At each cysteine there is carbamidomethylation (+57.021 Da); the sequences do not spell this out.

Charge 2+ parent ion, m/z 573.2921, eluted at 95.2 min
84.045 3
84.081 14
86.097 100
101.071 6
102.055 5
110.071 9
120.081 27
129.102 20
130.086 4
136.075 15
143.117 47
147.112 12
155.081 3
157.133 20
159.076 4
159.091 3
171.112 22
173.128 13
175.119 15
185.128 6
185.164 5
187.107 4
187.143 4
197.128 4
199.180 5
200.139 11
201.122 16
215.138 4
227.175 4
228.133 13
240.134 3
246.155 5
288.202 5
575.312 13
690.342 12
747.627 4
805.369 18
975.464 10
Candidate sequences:
- GLGLDDTLDAR (prob. 99%)
Modifications: none | Molecular formula: C47H80N14O19 | Theoretical neutral mass: 1144.5724 Da | Matched intensity: 57% | Bond coverage: 7 of 10 | Neutral mass: 1144.570 Da | Order not shown by the fragments: G1-L2, T7-D9
Fragment assignments: y1 = 175.119; y2 = 246.155; y5 = 575.312; y6 = 690.342; y7 = 805.369; y9 = 975.464; b2 = 171.112; b3 = 228.133; a2 = 143.117; a3 = 200.139; internal-TL-CO = 187.143; internal-TL-H2O = 197.128; internal-TL = 215.138; imm. L/I = 86.097

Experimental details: Conditions of this sample: organism: marine phytoplankton community (marine metagenome); material: seawater particulate biomass on GFF filter; setting: coastal Antarctic surface ocean, shipboard incubation; treatment: zinc. Digestion of the proteins employed trypsin. What were the spectra measured on? Orbitrap Fusion.